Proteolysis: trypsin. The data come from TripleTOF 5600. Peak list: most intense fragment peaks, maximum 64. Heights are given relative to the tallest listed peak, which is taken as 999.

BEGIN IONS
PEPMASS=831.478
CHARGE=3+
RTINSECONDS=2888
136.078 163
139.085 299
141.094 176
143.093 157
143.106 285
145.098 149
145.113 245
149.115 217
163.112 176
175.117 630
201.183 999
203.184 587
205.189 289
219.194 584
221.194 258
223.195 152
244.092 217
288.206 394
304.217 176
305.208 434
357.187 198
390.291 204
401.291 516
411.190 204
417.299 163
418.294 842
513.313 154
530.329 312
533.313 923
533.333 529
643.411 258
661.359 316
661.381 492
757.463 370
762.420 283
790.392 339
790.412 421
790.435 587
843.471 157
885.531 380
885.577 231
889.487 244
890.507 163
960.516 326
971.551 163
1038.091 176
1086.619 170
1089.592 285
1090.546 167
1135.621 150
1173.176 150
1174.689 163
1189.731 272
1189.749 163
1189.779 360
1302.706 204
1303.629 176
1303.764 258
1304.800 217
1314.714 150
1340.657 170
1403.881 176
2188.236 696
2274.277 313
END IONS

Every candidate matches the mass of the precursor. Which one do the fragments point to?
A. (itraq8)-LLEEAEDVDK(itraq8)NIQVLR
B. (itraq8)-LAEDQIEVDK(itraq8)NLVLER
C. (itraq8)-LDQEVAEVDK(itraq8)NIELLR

Candidate C. Matched b and y ions by option: 3 for A, 2 for B and 15 for C.

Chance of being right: 0.99
Identified fragments: 175.117 = y1 | 288.206 = y2 | 401.291 = y3 | 530.329 = y4 | 643.411 = y5 | 757.463 = y6 | 1189.749 = y7 | 1304.800 = y8 | 418.294 = b1 | 533.333 = b2 | 661.381 = b3 | 790.435 = b4 | 889.487 = b5 | 960.516 = b6 | 1089.592 = b7 | 513.313 = y4-17 | 971.551 = y14-18(2+) | 2188.236 = b14-17